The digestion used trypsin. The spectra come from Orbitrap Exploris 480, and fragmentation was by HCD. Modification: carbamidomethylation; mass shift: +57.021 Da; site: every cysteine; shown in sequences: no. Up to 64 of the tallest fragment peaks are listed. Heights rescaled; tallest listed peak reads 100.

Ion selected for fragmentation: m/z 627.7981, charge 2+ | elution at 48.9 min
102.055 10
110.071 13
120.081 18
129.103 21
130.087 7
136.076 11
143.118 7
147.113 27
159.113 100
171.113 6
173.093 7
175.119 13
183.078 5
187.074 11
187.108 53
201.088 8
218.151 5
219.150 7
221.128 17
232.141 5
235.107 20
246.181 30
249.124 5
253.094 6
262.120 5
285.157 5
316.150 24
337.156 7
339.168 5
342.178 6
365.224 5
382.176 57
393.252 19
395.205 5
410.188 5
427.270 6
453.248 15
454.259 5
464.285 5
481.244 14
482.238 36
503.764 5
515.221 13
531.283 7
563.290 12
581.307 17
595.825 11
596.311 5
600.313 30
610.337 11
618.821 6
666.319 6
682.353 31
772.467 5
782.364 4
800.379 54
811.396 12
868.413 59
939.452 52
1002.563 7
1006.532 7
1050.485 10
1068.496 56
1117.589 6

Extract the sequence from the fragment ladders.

For precursor m/z 627.7981 and charge 2+: neutral mass 1253.582 Da.

Starting from water plus a proton (19.018), the y series reads from the C-terminus:
y1 175.119: +156.101 = R
y2 232.141: +57.022 = G
y3 395.205: +163.064 = Y
y4 482.238: +87.033 = S
y5 581.307: +99.069 = V
y6 682.353: +101.046 = T
y7 811.396: +129.043 = E
y8 868.413: +57.017 = G
y9 939.452: +71.039 = A
y10 1068.496: +129.044 = E
The whole peptide (MH+) lies 186.09 above the last y ion, matching a gap (could be W, or S + V, in either order)

b series, N-terminal residue first, counted from a proton (1.007):
b2 187.108: +186.101 = a gap (could be S + V, in either order)
b3 316.150: +129.042 = E

These singly charged ions give only part of the sequence: [186.101 Da]EAGETVSYGR.

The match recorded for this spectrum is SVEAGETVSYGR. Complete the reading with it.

SV weighs 186.100, for the gap of 186.101.
Whole peptide: calculated 1253.589 Da, measured 1253.582.

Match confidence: 99%
Peak annotations: 102.055 imm E, 136.076 imm Y, 159.113 a2, 173.093 internal EA-CO, 175.119 y1, 183.078 internal EA-H2O, 187.108 b2, 201.088 internal EA, 232.141 y2, 316.150 b3, 395.205 y3, 482.238 y4, 563.290 y5-H2O, 581.307 y5, 682.353 y6, 811.396 y7, 868.413 y8, 939.452 y9, 1050.485 y10-H2O, 1068.496 y10